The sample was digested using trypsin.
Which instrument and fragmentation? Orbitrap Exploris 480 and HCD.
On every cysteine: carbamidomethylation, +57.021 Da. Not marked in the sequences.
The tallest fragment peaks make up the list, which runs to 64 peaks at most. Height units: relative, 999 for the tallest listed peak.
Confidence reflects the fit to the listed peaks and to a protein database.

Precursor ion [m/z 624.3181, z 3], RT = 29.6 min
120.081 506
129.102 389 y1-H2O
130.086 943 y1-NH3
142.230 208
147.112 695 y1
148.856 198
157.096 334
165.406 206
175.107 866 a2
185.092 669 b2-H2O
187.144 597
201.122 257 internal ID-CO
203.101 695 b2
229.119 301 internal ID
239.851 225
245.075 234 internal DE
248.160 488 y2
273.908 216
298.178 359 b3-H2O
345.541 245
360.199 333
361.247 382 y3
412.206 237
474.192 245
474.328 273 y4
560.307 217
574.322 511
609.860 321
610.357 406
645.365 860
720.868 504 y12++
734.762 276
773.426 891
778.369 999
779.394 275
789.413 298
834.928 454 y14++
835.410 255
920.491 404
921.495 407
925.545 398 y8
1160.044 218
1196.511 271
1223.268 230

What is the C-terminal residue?
K = lysine.

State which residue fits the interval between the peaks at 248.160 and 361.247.
Delta = 113.087; match: leucine or isoleucine (L/I) (residue mass 113.084).

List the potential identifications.
TTIDEEEQNTHVILTK (0.99)

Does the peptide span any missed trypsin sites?
Zero.

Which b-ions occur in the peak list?
b2.